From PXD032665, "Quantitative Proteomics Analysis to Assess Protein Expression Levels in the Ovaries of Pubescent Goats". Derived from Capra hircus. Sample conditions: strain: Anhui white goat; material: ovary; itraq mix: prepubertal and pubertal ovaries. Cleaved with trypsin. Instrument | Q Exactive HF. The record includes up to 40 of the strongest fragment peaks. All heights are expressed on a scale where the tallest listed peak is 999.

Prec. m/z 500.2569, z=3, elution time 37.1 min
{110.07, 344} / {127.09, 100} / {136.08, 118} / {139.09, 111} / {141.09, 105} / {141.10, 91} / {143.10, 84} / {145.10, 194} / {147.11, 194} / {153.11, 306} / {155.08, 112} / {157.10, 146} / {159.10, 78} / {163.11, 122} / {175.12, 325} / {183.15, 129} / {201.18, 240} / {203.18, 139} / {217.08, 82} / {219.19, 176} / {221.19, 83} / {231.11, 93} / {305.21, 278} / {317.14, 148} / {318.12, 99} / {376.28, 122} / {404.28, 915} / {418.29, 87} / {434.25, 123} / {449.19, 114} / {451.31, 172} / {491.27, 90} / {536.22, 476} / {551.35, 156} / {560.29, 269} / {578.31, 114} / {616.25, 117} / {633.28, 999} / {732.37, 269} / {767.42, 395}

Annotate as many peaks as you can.
175.12 is y1+; 449.19 is y3+; 536.22 is y4+; 633.28 is y5+; 317.14 is y5++; 404.28 is b1+; 551.35 is b2+; 767.42 is b4+; 318.12 is y2-NH3+; 616.25 is y5-NH3+; 376.28 is a1+; 217.08 is int. TD

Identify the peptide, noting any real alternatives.
1. [iTRAQ8plex]-VFTDVPSNC[Carbamidomethyl]R (prob. 0.99)